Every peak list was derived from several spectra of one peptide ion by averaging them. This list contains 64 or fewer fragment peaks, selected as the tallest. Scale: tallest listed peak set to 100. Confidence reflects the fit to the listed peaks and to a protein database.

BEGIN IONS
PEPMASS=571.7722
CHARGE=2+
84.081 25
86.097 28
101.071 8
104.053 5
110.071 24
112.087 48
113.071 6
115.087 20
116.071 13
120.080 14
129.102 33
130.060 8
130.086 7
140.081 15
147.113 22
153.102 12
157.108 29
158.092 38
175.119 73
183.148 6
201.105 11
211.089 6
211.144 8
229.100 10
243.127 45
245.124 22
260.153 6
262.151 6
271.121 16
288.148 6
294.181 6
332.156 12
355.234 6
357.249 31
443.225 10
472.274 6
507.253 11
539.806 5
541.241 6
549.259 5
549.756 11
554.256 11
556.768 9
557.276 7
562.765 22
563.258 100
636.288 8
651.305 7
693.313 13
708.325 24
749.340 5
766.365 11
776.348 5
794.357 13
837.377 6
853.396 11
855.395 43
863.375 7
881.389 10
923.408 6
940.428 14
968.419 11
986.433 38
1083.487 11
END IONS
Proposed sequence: RMFGGSGTSSR
Match confidence: near certain
Alternative assignments: none in contention
Modifications: none
Explained intensity: 59%
From protein: Vimentin (Vim, P20152)
Location: 13-23
Protein's organism: Mus musculus
Stretches of unproven order: none
Peaks accounted for: {"104.053": "imm. M", "112.087": "imm. R-NH3", "120.080": "imm. F", "157.108": "y1-H2O", "158.092": "y1-NH3", "175.119": "y1", "245.124": "y2-NH3", "260.153": "a2", "262.151": "y2", "271.121": "b2-NH3", "288.148": "b2", "332.156": "y3-NH3", "507.253": "y5", "549.259": "b5", "562.765": "precursor-H2O 2+", "563.258": "precursor-NH3 2+", "636.288": "b6", "651.305": "y7", "693.313": "b7", "708.325": "y8", "766.365": "a8", "776.348": "b8-H2O", "794.357": "b8", "837.377": "y9-H2O", "853.396": "a9", "855.395": "y9", "863.375": "b9-H2O", "881.389": "b9", "940.428": "a10", "968.419": "b10", "986.433": "y10"}

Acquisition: The origin of the sample is Mus musculus. The spectra were recorded with HCD fragmentation.